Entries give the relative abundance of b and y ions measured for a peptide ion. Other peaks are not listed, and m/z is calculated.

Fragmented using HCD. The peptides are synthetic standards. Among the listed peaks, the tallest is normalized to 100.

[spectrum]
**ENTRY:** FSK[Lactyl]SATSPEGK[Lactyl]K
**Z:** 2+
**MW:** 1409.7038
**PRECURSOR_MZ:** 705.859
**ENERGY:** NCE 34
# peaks
147.113 5.7 <y(1)>, 235.108 5.8 <b(2)>, 347.229 8.5 <y(2)>,
359.193 5.2 <y(6)²⁺>, 404.250 24.2 <y(3)>, 435.224 10.4 <b(3)>,
504.238 6.0 <b(9)²⁺>, 522.256 3.8 <b(4)>, 533.293 3.5 <y(4)>,
588.809 5.6 <y(10)²⁺>, 593.293 1.0 <b(5)>, 630.346 63.7 <y(5)>,
632.325 1.1 <y(11)²⁺>, 694.341 0.5 <b(6)>, 717.378 36.3 <y(6)>,
781.373 0.5 <b(7)>, 818.425 43.0 <y(7)>, 889.463 46.4 <y(8)>,
976.495 100.0 <y(9)>, 1176.611 14.8 <y(10)>, 1263.643 6.9 <y(11)>

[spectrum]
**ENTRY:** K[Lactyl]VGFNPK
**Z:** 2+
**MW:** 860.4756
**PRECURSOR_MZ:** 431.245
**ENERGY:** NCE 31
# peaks
147.113 59.2 <y(1)>, 244.166 50.3 <y(2)>, 300.192 17.1 <b(2)>,
357.213 5.7 <b(3)>, 358.208 19.4 <y(3)>, 504.282 4.7 <b(4)>,
505.277 3.2 <y(4)>, 562.298 100.0 <y(5)>, 618.325 8.5 <b(5)>,
661.367 31.1 <y(6)>

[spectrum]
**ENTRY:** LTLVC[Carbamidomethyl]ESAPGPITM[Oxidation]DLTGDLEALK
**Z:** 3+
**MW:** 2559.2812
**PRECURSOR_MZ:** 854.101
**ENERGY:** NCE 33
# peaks
147.113 25.4 <y(1)>, 215.139 21.2 <b(2)>, 260.197 16.6 <y(2)>,
328.223 17.0 <b(3)>, 331.234 28.9 <y(3)>, 427.292 12.3 <b(4)>,
460.277 20.1 <y(4)>, 573.361 29.4 <y(5)>, 587.322 1.8 <b(5)>,
688.388 14.0 <y(6)>, 716.365 4.3 <b(6)>, 745.409 94.6 <y(7)>,
846.457 100.0 <y(8)>, 874.434 8.8 <b(8)>, 959.541 42.1 <y(9)>,
1028.508 6.6 <b(10)>, 1074.568 72.8 <y(10)>, 1125.561 5.7 <b(11)>,
1238.645 3.4 <b(12)>

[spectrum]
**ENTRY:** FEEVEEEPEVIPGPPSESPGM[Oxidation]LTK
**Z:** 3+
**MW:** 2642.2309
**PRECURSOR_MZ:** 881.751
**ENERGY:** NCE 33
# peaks
147.113 10.9 <y(1)>, 248.160 8.3 <y(2)>, 277.118 20.4 <b(2)>,
406.161 20.1 <b(3)>, 505.229 7.2 <b(4)>, 531.760 8.2 <y(10)²⁺>,
580.287 100.0 <y(11)²⁺>, 608.798 10.0 <y(12)²⁺>, 634.272 11.2 <b(5)>,
657.324 43.2 <y(13)²⁺>, 662.354 21.2 <y(6)>, 713.866 4.8 <y(14)²⁺>,
749.386 12.3 <y(7)>, 763.314 16.4 <b(6)>, 878.429 7.8 <y(8)>,
892.357 20.3 <b(7)>, 965.461 8.3 <y(9)>, 1062.514 34.7 <y(10)>,
1118.452 12.0 <b(9)>, 1159.566 14.5 <y(11)>, 1216.588 13.7 <y(12)>,
1217.521 4.8 <b(10)>, 1313.641 58.3 <y(13)>

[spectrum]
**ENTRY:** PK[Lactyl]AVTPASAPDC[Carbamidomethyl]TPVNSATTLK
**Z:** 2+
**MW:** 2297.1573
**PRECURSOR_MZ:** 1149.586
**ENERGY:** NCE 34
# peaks
298.176 70.7 <b(2)>, 369.213 100.0 <b(3)>, 468.282 43.3 <b(4)>,
569.329 19.2 <b(5)>, 734.404 10.5 <y(7)>, 930.525 26.2 <y(9)>

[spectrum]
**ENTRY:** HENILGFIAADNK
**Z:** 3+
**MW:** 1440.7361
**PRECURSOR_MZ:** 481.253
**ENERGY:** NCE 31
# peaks
147.113 32.4 <y(1)>, 224.114 12.5 <y(4)²⁺>, 261.156 37.8 <y(2)>,
267.109 15.0 <b(2)>, 304.164 9.2 <b(5)²⁺>, 316.174 10.2 <y(6)²⁺>,
376.183 18.2 <y(3)>, 381.152 25.7 <b(3)>, 406.208 3.5 <b(7)²⁺>,
447.220 31.5 <y(4)>, 494.236 89.0 <b(4)>, 518.257 100.0 <y(5)>,
531.303 2.6 <y(10)²⁺>, 591.301 1.8 <b(11)²⁺>, 607.320 17.9 <b(5)>,
631.341 42.1 <y(6)>, 664.341 66.7 <b(6)>, 778.409 12.8 <y(7)>,
811.410 46.3 <b(7)>, 835.431 16.9 <y(8)>, 924.494 2.7 <b(8)>

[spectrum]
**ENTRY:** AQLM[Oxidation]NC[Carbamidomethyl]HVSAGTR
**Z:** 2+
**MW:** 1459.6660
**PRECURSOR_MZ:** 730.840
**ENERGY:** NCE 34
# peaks
175.119 26.0 <y(1)>, 200.103 100.0 <b(2)>, 313.187 24.4 <b(3)>,
333.188 19.8 <y(3)>, 404.225 17.0 <y(4)>, 491.257 99.7 <y(5)>,
590.326 57.9 <y(6)>, 727.385 61.1 <y(7)>